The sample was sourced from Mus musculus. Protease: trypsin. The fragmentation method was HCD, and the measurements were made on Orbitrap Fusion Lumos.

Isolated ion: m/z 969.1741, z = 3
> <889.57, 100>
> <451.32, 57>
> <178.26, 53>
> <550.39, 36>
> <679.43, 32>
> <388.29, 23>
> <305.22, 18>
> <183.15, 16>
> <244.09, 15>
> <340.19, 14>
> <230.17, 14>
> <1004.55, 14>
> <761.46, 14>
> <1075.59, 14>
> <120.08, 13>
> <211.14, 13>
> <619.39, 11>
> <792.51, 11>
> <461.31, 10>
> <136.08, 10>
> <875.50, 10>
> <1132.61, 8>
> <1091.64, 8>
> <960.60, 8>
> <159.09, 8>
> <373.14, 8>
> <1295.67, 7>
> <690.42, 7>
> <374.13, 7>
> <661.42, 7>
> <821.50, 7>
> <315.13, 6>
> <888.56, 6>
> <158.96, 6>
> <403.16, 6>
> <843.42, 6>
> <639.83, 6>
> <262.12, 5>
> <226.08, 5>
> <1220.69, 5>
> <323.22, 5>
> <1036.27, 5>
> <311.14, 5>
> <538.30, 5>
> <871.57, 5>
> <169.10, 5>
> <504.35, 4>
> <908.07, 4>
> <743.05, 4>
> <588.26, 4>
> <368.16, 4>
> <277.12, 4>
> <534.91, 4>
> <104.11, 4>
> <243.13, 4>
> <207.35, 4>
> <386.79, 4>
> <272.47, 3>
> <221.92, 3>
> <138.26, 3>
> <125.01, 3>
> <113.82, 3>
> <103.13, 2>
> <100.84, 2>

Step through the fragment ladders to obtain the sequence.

The precursor m/z of 969.1741 at charge 3+ translates to a neutral mass of 2904.500 Da.

y series, read from the C-terminus, beginning at water plus a proton (19.018):
y1 451.32: +432.30 = K(+304.21)
y2 550.39: +99.07 = V
y3 679.43: +129.04 = E
y4 792.51: +113.08 = L/I
y5 889.57: +97.06 = P
y6 960.60: +71.03 = A
y7 1091.64: +131.04 = M
y8 1220.69: +129.05 = E
The whole peptide (MH+) lies 1684.82 above the last y ion, matching a gap, left open

b ladder, read from the N-terminal end, beginning with a proton (1.007):
b2 619.39: +618.38 = a gap, perhaps K(+304.21) + W
b3 690.42: +71.03 = A
b4 761.46: +71.04 = A
b5 875.50: +114.04 = N
b6 1004.55: +129.05 = E
b7 1075.59: +71.04 = A
b8 1132.61: +57.02 = G
b9 1295.67: +163.06 = Y

Given the precursor mass, the b ion at 1295.67 and the y ion at 1220.69 break bonds that are 390.16 apart: a gap, left open

From these steps alone: [618.38 Da]AANEAGY[390.16 Da]EMAPLEVK[+304.2071]. L is written for L/I.

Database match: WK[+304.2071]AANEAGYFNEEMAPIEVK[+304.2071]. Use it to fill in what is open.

618.38 = WK[+304.2071] (calculated 618.381)
390.16 = FNE (calculated 390.154)
Calculated mass 2904.498 Da; observed 2904.500 Da.

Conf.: high
Labelled peaks: imm(F) = 120.08 | imm(Y) = 136.08 | imm(W) = 159.09 | int. AP = 169.10 | int. PI-CO = 183.15 | int. PI = 211.14 | int. NE-H2O = 226.08 | int. IE = 243.13 | int. NE = 244.09 | int. FN = 262.12 | cleaved tag = 305.22 | int. YF = 311.14 | int. ANE = 315.13 | int. PIE = 340.19 | int. GYF = 368.16 | int. NEE = 373.14 | y1 = 451.32 | int. K[+304.2071]A = 504.35 | b7++ = 538.30 | y2 = 550.39 | b2 = 619.39 | b9-NH3++ = 639.83 | y3-H2O = 661.42 | y3 = 679.43 | b3 = 690.42 | b4 = 761.46 | y4 = 792.51 | b12++ = 843.42 | b5 = 875.50 | y5 = 889.57 | y6 = 960.60 | b6 = 1004.55 | b7 = 1075.59 | y7 = 1091.64 | b8 = 1132.61 | y8 = 1220.69 | b9 = 1295.67